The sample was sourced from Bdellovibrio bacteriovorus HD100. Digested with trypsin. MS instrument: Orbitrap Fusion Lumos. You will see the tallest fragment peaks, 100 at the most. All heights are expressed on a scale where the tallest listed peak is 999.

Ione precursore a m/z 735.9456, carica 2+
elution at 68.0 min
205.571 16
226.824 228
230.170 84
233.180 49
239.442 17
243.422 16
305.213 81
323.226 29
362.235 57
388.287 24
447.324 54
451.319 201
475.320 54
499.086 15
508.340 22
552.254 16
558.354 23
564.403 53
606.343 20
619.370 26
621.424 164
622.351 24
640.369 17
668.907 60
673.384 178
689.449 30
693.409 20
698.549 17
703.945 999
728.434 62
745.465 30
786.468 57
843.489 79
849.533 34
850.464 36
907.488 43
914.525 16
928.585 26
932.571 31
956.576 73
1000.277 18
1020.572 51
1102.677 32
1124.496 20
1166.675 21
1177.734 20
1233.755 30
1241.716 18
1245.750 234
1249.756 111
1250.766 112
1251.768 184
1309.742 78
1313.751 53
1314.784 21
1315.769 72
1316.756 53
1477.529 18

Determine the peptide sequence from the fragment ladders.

The precursor at m/z 735.9456, charge 2+, has a neutral mass of 1469.877 Da.

y-ion ladder, read starting at the C-terminus, from H2O plus a proton (19.018):
y1 451.319: +432.301 = K(+304.21)
y2 564.403: +113.084 = L/I
y3 621.424: +57.021 = G
y5 849.533: +228.109 = perhaps D + L/I, or E + V, or M + P (order unknown)
Last y -> MH+ (whole peptide): 621.35 = a gap, not read here

The b series goes from the N-terminus, and its starting value is a proton (1.007):
b1 362.235: +361.228 = G with the terminal +304.21
b2 475.320: +113.085 = L/I
b3 622.351: +147.031 = M(+15.99)
b5 850.464: +228.113 = perhaps D + L/I, or E + V, or M + P (order unknown)
b6 907.488: +57.024 = G
b7 1020.572: +113.084 = L/I
The whole peptide (MH+ - H2O) lies 432.30 above the last b ion, matching K(+304.21)

What the steps support is [TMTpro]-GLM[Oxidation][228.113 Da]GLK[TMTpro]; they leave the rest open. Each L may be isoleucine.

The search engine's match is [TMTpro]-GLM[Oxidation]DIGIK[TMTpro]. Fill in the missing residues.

- DI: calculated 228.111, observed 228.113
Calculated mass 1469.877 Da; observed 1469.877 Da.

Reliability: 99%
Annotation: {"305.213": "tag ion", "362.235": "b1", "447.324": "a2", "451.319": "y1", "475.320": "b2", "558.354": "b3-CH4SO", "564.403": "y2", "621.424": "y3", "622.351": "b3", "673.384": "b4-CH4SO", "703.945": "parent-CH4SO^2+", "786.468": "b5-CH4SO", "843.489": "b6-CH4SO", "849.533": "y5", "850.464": "b5", "907.488": "b6", "932.571": "y6-CH4SO", "956.576": "b7-CH4SO", "1020.572": "b7"}